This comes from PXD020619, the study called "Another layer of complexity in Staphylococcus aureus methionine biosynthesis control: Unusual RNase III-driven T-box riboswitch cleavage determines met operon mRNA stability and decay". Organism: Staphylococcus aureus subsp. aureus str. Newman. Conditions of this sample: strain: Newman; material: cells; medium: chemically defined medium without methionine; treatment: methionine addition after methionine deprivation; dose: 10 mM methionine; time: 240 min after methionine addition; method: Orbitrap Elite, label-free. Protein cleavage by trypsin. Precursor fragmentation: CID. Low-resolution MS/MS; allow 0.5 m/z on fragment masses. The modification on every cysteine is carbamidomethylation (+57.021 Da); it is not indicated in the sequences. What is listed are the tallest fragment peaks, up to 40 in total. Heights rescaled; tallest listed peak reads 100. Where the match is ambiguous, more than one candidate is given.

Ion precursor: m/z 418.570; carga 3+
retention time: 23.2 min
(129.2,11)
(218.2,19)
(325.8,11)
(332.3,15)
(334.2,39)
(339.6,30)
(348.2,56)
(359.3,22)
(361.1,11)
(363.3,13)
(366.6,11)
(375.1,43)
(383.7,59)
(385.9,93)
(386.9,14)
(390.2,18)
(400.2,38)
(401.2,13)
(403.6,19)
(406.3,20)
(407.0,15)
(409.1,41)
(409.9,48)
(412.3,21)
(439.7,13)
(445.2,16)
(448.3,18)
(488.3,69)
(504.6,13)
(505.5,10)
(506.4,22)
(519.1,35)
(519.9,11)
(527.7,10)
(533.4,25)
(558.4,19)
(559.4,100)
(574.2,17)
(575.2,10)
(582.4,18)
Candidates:
1. NKPQNLAEIAR (confidence 99%)
PTMs: none; Calculated monoisotopic mass: 1252.6888 Da; Bonds covered: 5 of 10; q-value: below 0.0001; Residues whose order the peaks leave open: N1-K2, P3-N5, I9-R11
Assigned peaks: b6++ at 348.2, y3+ at 359.3, b7++ at 383.7, b8++ at 448.3, y4+ at 488.3, y9++ at 506.4, y5+ at 559.4, b5+ at 582.4